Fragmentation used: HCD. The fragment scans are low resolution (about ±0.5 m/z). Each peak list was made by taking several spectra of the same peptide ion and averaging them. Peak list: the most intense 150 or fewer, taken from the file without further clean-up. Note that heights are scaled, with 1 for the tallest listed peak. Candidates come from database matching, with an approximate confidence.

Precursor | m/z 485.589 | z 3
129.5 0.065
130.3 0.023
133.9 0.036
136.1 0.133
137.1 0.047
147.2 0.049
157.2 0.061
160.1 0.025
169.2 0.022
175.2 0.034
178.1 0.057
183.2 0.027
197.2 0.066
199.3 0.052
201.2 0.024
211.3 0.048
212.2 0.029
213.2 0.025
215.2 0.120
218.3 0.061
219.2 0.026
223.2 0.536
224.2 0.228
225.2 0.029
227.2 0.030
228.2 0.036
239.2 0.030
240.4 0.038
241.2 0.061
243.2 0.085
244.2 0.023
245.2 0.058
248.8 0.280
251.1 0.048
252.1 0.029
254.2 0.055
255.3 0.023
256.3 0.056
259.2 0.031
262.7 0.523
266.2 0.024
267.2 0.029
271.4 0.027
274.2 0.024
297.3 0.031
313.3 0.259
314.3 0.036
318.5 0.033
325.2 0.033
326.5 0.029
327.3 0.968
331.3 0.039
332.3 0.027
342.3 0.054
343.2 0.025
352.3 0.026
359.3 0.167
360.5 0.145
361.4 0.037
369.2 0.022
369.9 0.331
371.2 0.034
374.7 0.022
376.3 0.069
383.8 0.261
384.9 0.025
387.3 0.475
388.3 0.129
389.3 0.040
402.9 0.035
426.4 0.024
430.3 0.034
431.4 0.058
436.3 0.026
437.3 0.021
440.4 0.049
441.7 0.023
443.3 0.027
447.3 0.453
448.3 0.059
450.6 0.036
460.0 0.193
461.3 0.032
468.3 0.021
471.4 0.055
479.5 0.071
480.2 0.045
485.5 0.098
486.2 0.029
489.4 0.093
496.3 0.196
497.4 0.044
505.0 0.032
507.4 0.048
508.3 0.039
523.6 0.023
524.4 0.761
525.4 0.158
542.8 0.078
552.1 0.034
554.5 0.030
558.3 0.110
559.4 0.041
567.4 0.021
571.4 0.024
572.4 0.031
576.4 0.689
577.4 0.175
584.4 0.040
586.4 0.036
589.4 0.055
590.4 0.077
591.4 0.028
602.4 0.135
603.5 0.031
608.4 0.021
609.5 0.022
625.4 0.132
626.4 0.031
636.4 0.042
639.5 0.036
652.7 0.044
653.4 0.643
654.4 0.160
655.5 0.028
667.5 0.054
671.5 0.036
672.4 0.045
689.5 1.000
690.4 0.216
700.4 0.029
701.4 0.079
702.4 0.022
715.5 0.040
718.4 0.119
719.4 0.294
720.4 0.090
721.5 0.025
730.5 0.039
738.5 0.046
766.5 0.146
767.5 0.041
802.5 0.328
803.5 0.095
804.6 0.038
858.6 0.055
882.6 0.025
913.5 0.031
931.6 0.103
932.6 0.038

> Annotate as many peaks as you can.
- 689.5: y6
- 327.3: b5(2+)
- 524.4: b4
- 576.4: y5
- 653.4: b5
- 262.7: b4(2+)
- 387.3: b3
- 447.3: y4
- 802.5: y7
- 383.8: b6(2+)
- 690.4: y6 M+1
- 577.4: y5 M+1
- 359.3: a3 or y3-NH3
- 654.4: b5 M+1
- 525.4: b4 M+1
- 766.5: b6
- 625.4: a5
- 388.3: b3 M+1
- 558.3: y5-H2O
- 931.6: y8
- 803.5: y7 M+1
- 376.3: y3
- 448.3: y4 M+1
- 256.3: b2
- 767.5: b6 M+1
- 932.6: y8 M+1

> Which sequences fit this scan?
RVMHEILEANRS (prob. 0.99)

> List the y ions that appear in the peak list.
y3, y4, y5, y6, y7 and y8.

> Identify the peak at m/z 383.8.
Assignment for m/z 383.8: b6(2+), i.e. the first 6 residues (RVMHEI), charge 2+.

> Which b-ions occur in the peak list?
b2, b3, b4, b5 and b6.